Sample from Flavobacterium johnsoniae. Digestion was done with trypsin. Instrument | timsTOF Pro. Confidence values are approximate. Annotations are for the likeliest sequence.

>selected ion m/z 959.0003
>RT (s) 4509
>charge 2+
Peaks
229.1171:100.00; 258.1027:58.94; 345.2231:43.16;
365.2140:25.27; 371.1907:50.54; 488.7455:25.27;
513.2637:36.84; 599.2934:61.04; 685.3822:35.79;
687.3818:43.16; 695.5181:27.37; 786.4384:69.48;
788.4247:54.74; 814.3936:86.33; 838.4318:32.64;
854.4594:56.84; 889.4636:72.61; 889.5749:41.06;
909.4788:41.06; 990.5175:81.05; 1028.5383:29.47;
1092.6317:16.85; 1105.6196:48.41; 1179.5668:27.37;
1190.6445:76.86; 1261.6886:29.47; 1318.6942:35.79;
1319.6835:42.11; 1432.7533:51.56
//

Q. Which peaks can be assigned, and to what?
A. 345.2231 is y3 +LGR; 687.3818 is y6 +NDI; 788.4247 is y7 +T; 889.4636 is y8 +T; 990.5175 is y9 +T; 1190.6445 is y11 +SL; 1261.6886 is y12 +A; 1318.6942 is y13 +G; 229.1171 is b2 +DI; 599.2934 is b5 +EQI; 814.3936 is b8 +GAS; 1028.5383 is b10 +LT; 909.4788 is b9-H2O; 371.1907 is int IEQ

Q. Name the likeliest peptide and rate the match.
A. DIEQIGASLTTTNDILGR
Match confidence: 0.99
Could also be: nothing close

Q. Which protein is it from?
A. CarboxypepD_reg-like domain-containing protein (SAMN05444388_101465, A0A1M5GLI3), residues 530 to 547; the same sequence is also encoded elsewhere (other genes: 1).

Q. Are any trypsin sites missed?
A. Zero.

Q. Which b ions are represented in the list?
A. b2, b5, b8 and b10.